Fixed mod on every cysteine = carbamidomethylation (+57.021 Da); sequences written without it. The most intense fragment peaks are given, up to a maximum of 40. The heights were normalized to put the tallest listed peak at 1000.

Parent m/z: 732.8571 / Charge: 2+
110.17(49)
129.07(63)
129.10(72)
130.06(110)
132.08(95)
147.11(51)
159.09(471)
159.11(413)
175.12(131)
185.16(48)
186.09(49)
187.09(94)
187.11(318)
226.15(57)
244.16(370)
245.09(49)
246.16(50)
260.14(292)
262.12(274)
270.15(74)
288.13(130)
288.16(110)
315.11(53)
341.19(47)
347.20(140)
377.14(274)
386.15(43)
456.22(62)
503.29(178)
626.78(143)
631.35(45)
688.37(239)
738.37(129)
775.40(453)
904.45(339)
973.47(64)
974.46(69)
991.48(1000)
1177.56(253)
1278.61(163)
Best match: VLPGCAEPWNHGK (65%); or another sequence or form (35%)
Precursor neutral mass: 1463.700 Da
Fragment ions:
110.17(49) = n/a
129.07(63) = n/a
129.10(72) = y1-H2O
130.06(110) = n/a
132.08(95) = n/a
147.11(51) = y1
159.09(471) = immonium W
159.11(413) = n/a
175.12(131) = n/a
185.16(48) = a2
186.09(49) = n/a
187.09(94) = n/a
187.11(318) = y2-NH3
226.15(57) = n/a
244.16(370) = n/a
245.09(49) = n/a
246.16(50) = n/a
260.14(292) = n/a
262.12(274) = n/a
270.15(74) = n/a
288.13(130) = n/a
288.16(110) = n/a
315.11(53) = n/a
341.19(47) = y3
347.20(140) = n/a
377.14(274) = n/a
386.15(43) = n/a
456.22(62) = n/a
503.29(178) = n/a
626.78(143) = y11²⁺
631.35(45) = n/a
688.37(239) = n/a
738.37(129) = y6
775.40(453) = n/a
904.45(339) = n/a
973.47(64) = n/a
974.46(69) = n/a
991.48(1000) = n/a
1177.56(253) = n/a
1278.61(163) = n/a

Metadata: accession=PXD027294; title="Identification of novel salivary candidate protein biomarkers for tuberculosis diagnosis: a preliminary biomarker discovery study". organism=Homo sapiens. Experimental condition: material: saliva. Enzyme used for proteolysis: trypsin. The spectra come from Q Exactive, and fragmentation was by HCD.